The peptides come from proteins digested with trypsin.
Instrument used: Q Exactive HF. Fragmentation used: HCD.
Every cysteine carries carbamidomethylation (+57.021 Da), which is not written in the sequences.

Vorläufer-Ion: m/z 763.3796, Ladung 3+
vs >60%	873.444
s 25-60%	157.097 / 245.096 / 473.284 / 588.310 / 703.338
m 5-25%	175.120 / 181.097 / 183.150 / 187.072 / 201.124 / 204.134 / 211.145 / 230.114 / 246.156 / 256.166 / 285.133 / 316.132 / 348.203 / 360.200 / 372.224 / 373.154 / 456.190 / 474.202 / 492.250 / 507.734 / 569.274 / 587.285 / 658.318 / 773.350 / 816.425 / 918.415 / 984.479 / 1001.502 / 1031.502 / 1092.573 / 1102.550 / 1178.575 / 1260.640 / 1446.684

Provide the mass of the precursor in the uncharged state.
The calculation (m/z − 1.00728) × 3 returns 2287.117 Da.

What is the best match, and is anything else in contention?
GVVPM(+15.99)AGTIGEGTTQGLDDLNAR (prob. 99%)

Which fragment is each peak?
y8 at 873.44, y6 at 703.34, y5 at 588.31, y4 at 473.28, internal-PM(+15.99) at 245.10, b2 at 157.10, y9-17 at 984.48, y9 at 1001.50, y7 at 816.43, y1 at 175.12, y10 at 1102.55, internal-PM(+15.99)A at 316.13, b3 at 256.17, y3 at 360.20, y9-18^2 at 492.25, internal-TQ at 230.11, internal-PM(+15.99)AGTI at 587.29, y2 at 246.16, internal-GE at 187.07, y14 at 1446.68, internal-PM(+15.99)AGT at 474.20, internal-PM(+15.99)AG at 373.15

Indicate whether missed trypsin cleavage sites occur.
No, none.

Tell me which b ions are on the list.
b2 and b3.